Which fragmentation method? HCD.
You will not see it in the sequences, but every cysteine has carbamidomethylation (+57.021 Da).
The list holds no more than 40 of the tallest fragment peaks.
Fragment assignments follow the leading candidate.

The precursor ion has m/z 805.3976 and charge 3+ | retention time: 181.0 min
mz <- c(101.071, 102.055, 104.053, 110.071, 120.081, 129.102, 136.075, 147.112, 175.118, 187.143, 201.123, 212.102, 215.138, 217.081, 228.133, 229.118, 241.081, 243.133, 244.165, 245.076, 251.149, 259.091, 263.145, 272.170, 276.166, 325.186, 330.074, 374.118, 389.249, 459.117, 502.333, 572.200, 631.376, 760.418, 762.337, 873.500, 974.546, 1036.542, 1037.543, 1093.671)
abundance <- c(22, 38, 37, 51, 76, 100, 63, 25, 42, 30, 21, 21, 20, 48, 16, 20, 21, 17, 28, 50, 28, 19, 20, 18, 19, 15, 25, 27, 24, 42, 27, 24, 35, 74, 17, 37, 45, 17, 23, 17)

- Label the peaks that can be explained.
  y1 +R at 175.118, y2 +T at 276.166, y3 +L at 389.249, y4 +L at 502.333, y5 +E at 631.376, y6 +E at 760.418, y7 +I at 873.500, y8 +T at 974.546, b2 +N[Deamidated]E at 245.076, b3 +E at 374.118, b14-H2O++ at 762.337, a2 at 217.081, internal-TI-CO at 187.143, internal-TI at 215.138, internal-EE-H2O at 241.081, internal-IE at 243.133, internal-LH at 251.149, internal-EE at 259.091, immonium E at 102.055, immonium M at 104.053, immonium H at 110.071

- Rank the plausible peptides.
  N[Deamidated]EEAALLHEEATMTIEELLTR (near certain, 99%)

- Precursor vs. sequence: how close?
  The error is +1.1 ppm, given a calculated m/z of 805.3967.

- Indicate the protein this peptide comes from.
  Protein phosphatase 1G (PPM1G, O15355), residues 139 to 159.

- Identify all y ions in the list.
  y1, y2, y3, y4, y5, y6, y7 and y8.

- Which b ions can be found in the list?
  b2 and b3.